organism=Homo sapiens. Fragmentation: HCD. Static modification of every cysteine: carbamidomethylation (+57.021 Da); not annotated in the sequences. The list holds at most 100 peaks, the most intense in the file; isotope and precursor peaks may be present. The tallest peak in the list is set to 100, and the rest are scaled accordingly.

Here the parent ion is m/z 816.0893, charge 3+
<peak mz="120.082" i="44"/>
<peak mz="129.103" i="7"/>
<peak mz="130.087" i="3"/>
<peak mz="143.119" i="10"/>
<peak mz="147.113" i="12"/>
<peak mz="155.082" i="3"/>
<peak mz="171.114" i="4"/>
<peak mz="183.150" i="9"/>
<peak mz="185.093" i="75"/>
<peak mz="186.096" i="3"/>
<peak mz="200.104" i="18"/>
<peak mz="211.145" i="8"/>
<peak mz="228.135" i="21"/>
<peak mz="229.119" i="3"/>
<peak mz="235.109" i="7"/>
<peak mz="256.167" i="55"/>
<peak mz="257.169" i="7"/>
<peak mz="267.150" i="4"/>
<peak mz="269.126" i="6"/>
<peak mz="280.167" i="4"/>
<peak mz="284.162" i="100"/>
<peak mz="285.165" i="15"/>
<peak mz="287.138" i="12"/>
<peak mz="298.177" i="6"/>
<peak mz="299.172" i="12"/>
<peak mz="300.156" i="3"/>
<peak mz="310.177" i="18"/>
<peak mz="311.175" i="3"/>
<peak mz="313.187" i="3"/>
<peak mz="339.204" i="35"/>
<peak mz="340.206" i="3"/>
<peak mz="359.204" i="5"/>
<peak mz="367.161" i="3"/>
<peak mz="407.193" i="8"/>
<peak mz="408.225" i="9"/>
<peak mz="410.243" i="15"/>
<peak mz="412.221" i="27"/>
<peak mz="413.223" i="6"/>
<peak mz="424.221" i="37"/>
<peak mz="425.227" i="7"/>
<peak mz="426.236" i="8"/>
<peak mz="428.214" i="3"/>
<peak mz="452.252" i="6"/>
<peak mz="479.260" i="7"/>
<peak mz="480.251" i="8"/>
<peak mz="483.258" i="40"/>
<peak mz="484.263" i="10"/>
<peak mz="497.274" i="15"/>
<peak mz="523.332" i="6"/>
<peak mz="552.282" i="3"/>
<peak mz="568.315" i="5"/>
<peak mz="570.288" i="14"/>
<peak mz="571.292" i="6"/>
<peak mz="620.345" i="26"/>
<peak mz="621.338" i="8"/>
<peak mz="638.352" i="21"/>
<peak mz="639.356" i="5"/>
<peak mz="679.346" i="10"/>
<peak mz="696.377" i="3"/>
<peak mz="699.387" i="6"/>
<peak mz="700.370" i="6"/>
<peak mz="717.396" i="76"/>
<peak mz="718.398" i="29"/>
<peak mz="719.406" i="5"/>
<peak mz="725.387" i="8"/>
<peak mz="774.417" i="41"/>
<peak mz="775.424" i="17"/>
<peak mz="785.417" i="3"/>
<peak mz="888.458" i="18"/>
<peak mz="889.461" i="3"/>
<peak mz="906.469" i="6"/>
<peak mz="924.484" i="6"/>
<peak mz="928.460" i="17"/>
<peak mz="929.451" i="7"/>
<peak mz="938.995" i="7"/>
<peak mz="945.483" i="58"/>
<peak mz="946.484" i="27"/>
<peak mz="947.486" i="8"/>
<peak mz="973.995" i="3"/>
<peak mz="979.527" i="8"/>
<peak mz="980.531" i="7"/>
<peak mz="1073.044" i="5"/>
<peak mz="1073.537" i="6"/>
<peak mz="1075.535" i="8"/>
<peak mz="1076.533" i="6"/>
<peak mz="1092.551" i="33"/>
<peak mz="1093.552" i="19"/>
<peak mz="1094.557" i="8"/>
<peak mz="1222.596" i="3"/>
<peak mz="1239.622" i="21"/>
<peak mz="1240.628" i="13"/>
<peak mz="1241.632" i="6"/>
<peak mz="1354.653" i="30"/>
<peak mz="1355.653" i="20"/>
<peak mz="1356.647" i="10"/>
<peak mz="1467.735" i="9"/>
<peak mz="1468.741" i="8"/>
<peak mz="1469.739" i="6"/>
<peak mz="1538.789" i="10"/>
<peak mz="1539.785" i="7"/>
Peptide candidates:
  (ac)-AAVQASPLQALDFFGNGPPVNYK | 0.99
Modified residues: acetylation on the N-terminus
Elemental formula: C113H168N28O33
Theoretical neutral mass: 2445.2329 Da
Precursor error: +5.4 ppm
Intensity explained: 91%
Bond coverage: 17 of 22
Organism: Homo sapiens
Neutral mass: 2445.246 Da
Fragment assignments: 120.082 imm(F), 129.103 y1-H2O, 130.087 y1-NH3, 143.119 int(AV-CO), 147.113 y1, 155.082 int(GP), 171.114 int(AV), 183.150 int(PL-CO), 185.093 b2, 186.096 b2 isotope, 200.104 int(QA), 211.145 int(PL), 228.135 int(VQ), 229.119 int(LD), 256.167 a3, 257.169 a3 isotope, 269.126 int(NGP), 280.167 int(SPL-H2O), 284.162 b3, 285.165 b3 isotope, 287.138 int(QAS), 298.177 int(SPL), 299.172 int(AVQ), 300.156 int(ALD), 310.177 y2, 311.175 int(PVN), 313.187 int(LQA), 339.204 int(PLQ), 340.206 int(PLQ) isotope, 359.204 y6 2+, 407.193 y3-NH3, 408.225 int(PPVN), 410.243 int(PLQA), 412.221 b4, 413.223 b4 isotope, 424.221 y3, 425.227 y3 isotope, 426.236 int(SPLQ), 428.214 int(QALD), 483.258 b5, 484.263 b5 isotope, 552.282 b6-H2O, 570.288 b6, 571.292 int(PPVNY), 620.345 y5, 638.352 int(PLQALD), 639.356 int(PLQALD) isotope, 700.370 y6-NH3, 717.396 y6, 718.398 y6 isotope, 719.406 y6 2nd isotope, 774.417 y7, 775.424 y7 isotope, 888.458 y8, 889.461 y8 isotope, 928.460 y9-NH3, 938.995 y17 2+, 945.483 y9, 946.484 y9 isotope, 947.486 y9 2nd isotope, 973.995 y18-NH3 2+, 979.527 b10, 980.531 b10 isotope, 1073.044 y20-H2O 2+, 1073.537 y20-H2O 2+ isotope, 1075.535 y10-NH3, 1076.533 y10-NH3 isotope, 1092.551 y10, 1093.552 y10 isotope, 1094.557 y10 2nd isotope, 1222.596 y11-NH3, 1239.622 y11, 1240.628 y11 isotope, 1241.632 y11 2nd isotope, 1354.653 y12, 1355.653 y12 isotope, 1356.647 y12 2nd isotope, 1467.735 y13, 1468.741 y13 isotope, 1469.739 y13 2nd isotope